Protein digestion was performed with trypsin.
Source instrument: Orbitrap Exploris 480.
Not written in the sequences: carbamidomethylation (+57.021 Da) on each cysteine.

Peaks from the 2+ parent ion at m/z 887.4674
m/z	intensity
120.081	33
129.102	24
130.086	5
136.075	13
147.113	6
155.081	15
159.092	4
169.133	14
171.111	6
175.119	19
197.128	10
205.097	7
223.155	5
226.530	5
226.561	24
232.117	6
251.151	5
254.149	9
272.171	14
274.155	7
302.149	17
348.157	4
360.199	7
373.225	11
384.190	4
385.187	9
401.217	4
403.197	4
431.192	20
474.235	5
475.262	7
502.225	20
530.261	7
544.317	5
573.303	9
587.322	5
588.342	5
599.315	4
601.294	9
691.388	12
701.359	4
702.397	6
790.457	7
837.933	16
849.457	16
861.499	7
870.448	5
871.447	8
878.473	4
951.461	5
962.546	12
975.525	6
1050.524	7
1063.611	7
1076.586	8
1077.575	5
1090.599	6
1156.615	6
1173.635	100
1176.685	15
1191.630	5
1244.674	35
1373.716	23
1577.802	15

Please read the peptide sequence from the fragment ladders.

Neutral mass 1772.920 Da (precursor m/z 887.4674, 2+).

y ladder, starting at 19.018 for water plus a proton, read from the C-terminus:
y1 175.119: +156.101 = R
y3 360.199: +185.080 = maybe A + N, or G + Q; order not shown
y5 544.317: +184.118 = maybe A + L/I; order not shown
y6 691.388: +147.071 = F
y7 790.457: +99.069 = V
y8 861.499: +71.042 = A
y9 975.525: +114.026 = N
y10 1076.586: +101.061 = T
y11 1173.635: +97.049 = P
y12 1244.674: +71.039 = A
y13 1373.716: +129.042 = E
y15 1577.802: +204.086 = maybe F + G; order not shown
MH+ minus the last y ion: 196.13 = maybe P + V; order not shown

In the b series, reading runs from the N-terminus and begins at a proton (1.007):
b2 197.128: +196.121 = maybe P + V; order not shown
b3 254.149: +57.021 = G
b4 401.217: +147.068 = F
b5 530.261: +129.044 = E
b6 601.294: +71.033 = A

So far the sequence reads [196.121]GFEAPTNAVF[184.118][185.080]R, with masses in place of the unread parts.

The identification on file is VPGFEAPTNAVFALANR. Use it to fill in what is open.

- VP: calculated 196.121, observed 196.121
- AL: calculated 184.121, observed 184.118
- AN: calculated 185.080, observed 185.080
Total: 1772.921 Da calculated, 1772.920 Da from the precursor.

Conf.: near certain, 99%
What each peak is:
120.08 → immonium F
155.08 → int PG
169.13 → a2
171.11 → int AV
175.12 → y1
197.13 → b2
205.10 → int GF
254.15 → b3
302.15 → int PGF
348.16 → int FEA
360.20 → y3
373.23 → a4
384.19 → int APTN
401.22 → b4
431.19 → int PGFE
502.23 → int PGFEA
530.26 → b5
544.32 → y5
573.30 → a6
587.32 → y11 2+
601.29 → b6
691.39 → y6
790.46 → y7
837.93 → y16 2+
861.50 → y8
975.53 → y9
1076.59 → y10
1156.62 → y11-NH3
1173.64 → y11
1244.67 → y12
1373.72 → y13
1577.80 → y15